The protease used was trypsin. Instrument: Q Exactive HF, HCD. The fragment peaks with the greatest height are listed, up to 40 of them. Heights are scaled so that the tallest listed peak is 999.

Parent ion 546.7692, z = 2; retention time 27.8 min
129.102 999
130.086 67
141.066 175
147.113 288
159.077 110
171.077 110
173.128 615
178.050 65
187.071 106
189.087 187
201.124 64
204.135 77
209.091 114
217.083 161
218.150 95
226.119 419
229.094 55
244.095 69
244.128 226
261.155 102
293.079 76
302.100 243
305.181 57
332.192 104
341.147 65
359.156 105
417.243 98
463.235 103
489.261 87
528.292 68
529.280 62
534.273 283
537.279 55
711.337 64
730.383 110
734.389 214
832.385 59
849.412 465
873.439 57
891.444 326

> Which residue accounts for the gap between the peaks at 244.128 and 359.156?
Taking the difference yields 115.028, in agreement with aspartate (D), residue mass 115.027.

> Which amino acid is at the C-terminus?
It is lysine (K).

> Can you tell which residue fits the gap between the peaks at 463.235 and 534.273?
The residue matching the gap of 71.038 is alanine (A), residue mass 71.037.

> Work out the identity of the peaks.
129.102 -> y1-H2O; 130.086 -> y1-NH3; 147.113 -> y1; 226.119 -> b2-H2O; 244.128 -> b2; 261.155 -> y2; 332.192 -> y3; 341.147 -> b3-H2O; 359.156 -> b3; 463.235 -> y4; 489.261 -> y9(2+); 534.273 -> y5; 734.389 -> y7; 832.385 -> b8; 849.412 -> y8

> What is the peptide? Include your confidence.
  DKDSIAMANK 99%

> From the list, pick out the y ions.
y1, y2, y3, y4, y5, y7, y8 and y9.

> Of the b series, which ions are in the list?
b2, b3 and b8.